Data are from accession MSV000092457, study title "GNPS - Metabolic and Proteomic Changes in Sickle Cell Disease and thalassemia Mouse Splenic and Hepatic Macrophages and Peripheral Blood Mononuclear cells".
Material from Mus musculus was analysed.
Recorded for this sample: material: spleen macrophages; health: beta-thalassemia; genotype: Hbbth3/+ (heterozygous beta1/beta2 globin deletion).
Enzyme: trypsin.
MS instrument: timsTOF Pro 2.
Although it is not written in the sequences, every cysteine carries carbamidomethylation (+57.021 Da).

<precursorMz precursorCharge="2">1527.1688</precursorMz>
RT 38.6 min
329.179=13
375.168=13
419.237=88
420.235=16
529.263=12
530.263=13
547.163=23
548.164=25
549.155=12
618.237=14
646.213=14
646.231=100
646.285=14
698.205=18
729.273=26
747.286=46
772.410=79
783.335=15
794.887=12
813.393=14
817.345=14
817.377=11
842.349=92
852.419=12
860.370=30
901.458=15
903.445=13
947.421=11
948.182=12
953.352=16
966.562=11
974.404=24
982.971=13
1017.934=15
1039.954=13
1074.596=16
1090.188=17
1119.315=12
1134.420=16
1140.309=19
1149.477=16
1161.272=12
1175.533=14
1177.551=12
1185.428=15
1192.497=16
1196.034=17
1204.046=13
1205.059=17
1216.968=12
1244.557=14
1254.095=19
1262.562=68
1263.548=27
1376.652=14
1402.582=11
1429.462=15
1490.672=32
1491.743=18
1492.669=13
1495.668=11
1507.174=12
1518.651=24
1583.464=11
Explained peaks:
m/z 419.237: y3
m/z 772.410: y7
m/z 901.458: y8
m/z 1175.533: y10
m/z 1262.562: y11
m/z 1490.672: y13
m/z 1039.954: y19^2+
m/z 1204.046: y22^2+
m/z 530.263: y4-NH3
m/z 1244.557: y11-H2O
m/z 947.421: y17-NH3^2+
m/z 1518.651: prec-NH3^2+
Peptide matches:
  QCMGAVTLNPAADSFDISCNEPGAQPFR	90%
Modifications: only the fixed ones | Theoretical neutral mass: 3052.3477 Da | Error: -8.1 ppm | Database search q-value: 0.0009 | Taxon: Mus musculus | Measured neutral mass: 3052.323 Da